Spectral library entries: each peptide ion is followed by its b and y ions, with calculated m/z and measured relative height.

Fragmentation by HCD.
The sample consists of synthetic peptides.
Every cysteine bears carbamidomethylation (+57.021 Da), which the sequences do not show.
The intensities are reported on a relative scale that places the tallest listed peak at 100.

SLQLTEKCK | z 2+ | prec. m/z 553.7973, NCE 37
147.113 20 y1
201.123 64 b2
307.143 93 y2
329.182 38 b3
333.168 9 y5++
389.710 3 y6++
435.238 55 y3
442.266 5 b4
453.739 10 y7++
510.281 7 y8++
543.314 2 b5
564.281 28 y4
665.329 100 y5
778.413 92 y6
906.471 30 y7

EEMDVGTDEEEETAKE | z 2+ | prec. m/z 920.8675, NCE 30
259.092 49 b2
276.155 23 y2
347.193 8 y3
390.133 8 b3
448.240 14 y4
505.160 24 b4
604.228 8 b5
661.250 11 b6
706.325 17 y6
964.411 16 y8
1079.438 19 y9
1180.485 19 y10
1237.507 100 y11
1336.575 18 y12
1451.602 9 y13

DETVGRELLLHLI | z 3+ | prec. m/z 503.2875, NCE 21
132.102 4 y1
245.077 32 b2
346.124 9 b3
532.335 28 y9++
581.869 21 y10++
608.413 4 y5
632.393 100 y11++

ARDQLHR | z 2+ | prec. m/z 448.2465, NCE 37
175.119 100 y1
312.178 17 y2
343.172 27 b3
425.262 12 y3
471.231 20 b4
553.320 29 y4
584.315 35 b5
668.347 29 y5
721.374 23 b6